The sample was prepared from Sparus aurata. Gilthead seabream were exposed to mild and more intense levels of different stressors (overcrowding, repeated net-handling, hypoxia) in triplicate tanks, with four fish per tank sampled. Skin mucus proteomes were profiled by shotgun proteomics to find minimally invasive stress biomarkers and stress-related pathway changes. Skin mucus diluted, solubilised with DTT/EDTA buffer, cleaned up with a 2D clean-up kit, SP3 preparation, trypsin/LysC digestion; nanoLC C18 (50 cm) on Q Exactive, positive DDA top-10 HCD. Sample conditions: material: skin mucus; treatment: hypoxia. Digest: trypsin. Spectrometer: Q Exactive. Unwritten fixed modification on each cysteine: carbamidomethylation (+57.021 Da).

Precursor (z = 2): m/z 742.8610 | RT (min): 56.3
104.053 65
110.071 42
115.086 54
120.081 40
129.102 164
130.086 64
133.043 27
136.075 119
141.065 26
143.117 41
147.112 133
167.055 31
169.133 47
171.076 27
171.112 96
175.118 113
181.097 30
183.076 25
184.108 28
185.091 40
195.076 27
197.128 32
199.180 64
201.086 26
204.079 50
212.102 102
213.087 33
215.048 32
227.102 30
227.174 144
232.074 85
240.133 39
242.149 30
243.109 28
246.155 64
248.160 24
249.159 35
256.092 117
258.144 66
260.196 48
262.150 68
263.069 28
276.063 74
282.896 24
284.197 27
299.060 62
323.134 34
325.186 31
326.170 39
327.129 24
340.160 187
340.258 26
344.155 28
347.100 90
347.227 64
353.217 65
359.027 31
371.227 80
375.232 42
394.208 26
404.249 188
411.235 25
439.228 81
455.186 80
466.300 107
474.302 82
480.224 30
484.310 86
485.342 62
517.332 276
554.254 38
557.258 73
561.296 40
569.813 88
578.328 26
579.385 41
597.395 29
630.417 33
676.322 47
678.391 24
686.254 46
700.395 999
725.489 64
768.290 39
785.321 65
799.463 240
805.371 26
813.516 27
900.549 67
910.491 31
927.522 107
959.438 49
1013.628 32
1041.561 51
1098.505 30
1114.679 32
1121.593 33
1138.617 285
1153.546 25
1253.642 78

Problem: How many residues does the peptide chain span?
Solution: It contains 13 residues.

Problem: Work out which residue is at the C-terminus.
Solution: Arginine, R.

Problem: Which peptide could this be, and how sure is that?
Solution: ACDPNQVPEVISR
Match probability: 0.99
Also possible: nothing close

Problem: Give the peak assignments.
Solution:
175.12 y1 +R
262.15 y2 +S
375.23 y3 +I
474.30 y4 +V
700.40 y6 +PE
799.46 y7 +V
927.52 y8 +Q
1041.56 y9 +N
1138.62 y10 +P
569.81 y10(2+)
1253.64 y11 +D
232.07 b2 +AC
347.10 b3 +D
686.25 b6 +PNQ
785.32 b7 +V
910.49 y8-NH3
1121.59 y10-NH3
561.30 y10-NH3(2+)
768.29 b7-NH3
204.08 a2
325.19 QVP internal
326.17 VPE internal
327.13 DPN internal
340.16 PNQ internal
439.23 PNQV internal
455.19 DPNQ internal
133.04 imm C(cam)